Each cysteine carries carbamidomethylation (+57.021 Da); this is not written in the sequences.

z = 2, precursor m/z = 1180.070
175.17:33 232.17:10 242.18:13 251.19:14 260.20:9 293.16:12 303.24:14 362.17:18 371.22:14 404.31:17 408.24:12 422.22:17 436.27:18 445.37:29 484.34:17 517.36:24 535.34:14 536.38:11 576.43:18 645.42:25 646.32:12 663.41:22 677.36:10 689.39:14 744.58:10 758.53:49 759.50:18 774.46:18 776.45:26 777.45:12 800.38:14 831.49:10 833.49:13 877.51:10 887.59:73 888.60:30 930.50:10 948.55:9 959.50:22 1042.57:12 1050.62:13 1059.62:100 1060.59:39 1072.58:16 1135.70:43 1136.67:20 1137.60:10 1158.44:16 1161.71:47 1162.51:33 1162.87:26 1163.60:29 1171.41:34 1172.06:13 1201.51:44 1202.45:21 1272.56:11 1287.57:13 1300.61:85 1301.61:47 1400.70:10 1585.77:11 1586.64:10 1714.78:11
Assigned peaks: 242.18 is y(2)-H2O, 251.19 is b(2), 260.20 is y(2), 362.17 is b(3)-H2O, 371.22 is y(3)-NH3, 445.37 is y(4), 517.36 is b(4), 576.43 is y(5), 645.42 is b(5), 646.32 is b(5) 13C, 774.46 is b(6), 831.49 is b(7), 833.49 is y(7), 959.50 is b(8), 1042.57 is y(9)-NH3, 1050.62 is b(18)²⁺, 1059.62 is y(9), 1060.59 is y(9) 13C, 1072.58 is b(9), 1171.41 is parent-H2O²⁺, 1201.51 is b(10), 1202.45 is b(10) 13C, 1287.57 is y(11), 1300.61 is b(11), 1301.61 is b(11) 13C, 1400.70 is y(12), 1585.77 is y(14), 1586.64 is y(14) 13C, 1714.78 is y(15)
ID: HLEHQEGQLEVPEEQMGQLK [99%]
Modifications: none
Elemental formula: C100H159N29O35S
Calculated monoisotopic mass: 2358.1274 Da
Share of listed intensity explained: 49%
Backbone bonds with an ion: 13 of 19
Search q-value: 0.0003
From protein: Involucrin (IVL, P07476)
Position in protein: 265-284
Precursor neutral mass: 2358.125 Da
Residues whose order the peaks leave open: H1-L2, E3-H4, P12-E13, E14-Q15, G17-Q18, L19-K20

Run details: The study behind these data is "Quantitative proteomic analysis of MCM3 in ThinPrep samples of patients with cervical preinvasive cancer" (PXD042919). Sample origin: Homo sapiens. Conditions of this sample: material: cervical cytology cells (ThinPrep liquid-based sample); method: Orbitrap Fusion Lumos, DDA. For digestion, trypsin was used. The fragment scans are low resolution (about ±0.5 m/z).